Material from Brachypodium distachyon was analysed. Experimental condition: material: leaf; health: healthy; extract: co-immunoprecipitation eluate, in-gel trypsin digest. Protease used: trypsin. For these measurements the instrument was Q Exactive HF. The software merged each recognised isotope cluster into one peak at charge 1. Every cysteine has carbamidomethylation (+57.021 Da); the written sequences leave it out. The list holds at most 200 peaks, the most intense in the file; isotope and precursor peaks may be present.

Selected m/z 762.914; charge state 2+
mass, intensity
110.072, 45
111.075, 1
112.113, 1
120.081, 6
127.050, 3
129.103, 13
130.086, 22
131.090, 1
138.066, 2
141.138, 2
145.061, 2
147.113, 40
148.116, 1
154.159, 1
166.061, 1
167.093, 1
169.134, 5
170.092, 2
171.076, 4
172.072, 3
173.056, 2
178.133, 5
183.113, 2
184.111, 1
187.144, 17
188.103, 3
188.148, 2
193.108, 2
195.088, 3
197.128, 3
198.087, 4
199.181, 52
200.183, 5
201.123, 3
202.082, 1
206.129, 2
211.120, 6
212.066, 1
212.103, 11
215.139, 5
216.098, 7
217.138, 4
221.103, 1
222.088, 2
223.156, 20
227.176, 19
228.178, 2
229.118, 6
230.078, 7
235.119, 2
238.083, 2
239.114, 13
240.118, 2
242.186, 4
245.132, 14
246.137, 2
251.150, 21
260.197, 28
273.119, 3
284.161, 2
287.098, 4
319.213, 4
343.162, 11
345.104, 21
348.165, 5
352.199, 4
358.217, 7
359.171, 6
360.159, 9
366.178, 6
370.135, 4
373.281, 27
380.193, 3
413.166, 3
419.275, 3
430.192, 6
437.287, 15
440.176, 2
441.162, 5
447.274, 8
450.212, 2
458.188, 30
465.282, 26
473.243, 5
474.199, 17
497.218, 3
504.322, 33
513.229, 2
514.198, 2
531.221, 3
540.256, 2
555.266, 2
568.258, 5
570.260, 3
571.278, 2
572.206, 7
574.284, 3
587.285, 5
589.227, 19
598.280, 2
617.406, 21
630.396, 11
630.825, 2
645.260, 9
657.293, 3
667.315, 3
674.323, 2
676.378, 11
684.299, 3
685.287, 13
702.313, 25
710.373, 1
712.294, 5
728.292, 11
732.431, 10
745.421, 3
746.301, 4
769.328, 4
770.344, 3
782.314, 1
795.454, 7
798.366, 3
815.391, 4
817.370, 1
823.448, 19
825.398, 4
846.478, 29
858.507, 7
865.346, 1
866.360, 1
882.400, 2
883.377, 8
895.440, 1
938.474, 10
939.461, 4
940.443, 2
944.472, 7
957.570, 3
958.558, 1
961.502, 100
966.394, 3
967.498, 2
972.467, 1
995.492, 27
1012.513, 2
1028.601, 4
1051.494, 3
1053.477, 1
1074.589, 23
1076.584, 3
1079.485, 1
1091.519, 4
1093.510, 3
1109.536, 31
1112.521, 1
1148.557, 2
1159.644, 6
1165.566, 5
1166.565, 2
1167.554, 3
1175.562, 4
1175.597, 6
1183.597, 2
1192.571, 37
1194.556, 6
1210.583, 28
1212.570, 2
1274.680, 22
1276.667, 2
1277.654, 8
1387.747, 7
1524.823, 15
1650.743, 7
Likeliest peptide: HLDMAVLDGSVVRL
Certainty: strong, 85%
Next best: -
PTMs: none; Molecular formula: C66H113N19O20S; Cleavages seen: 8 of 13; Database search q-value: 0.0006; Protein: Uncharacterized protein (LOC100827723, I1IQE0); Residues whose order the peaks leave open: G9-L14
Fragment matches:
- Imm-H, 110.07
- Imm-H M+1, 111.08
- a2, 223.16
- b2, 251.15
- b3-H2O, 348.17
- b3, 366.18
- b4, 497.22
- b5, 568.26
- y6, 630.40
- b6, 667.32
- y7, 745.42
- y8, 858.51
- b8, 895.44
- y9, 957.57
- y10, 1028.60
- y11, 1159.64
- y12, 1274.68
- y13, 1387.75
- precursor, 1524.82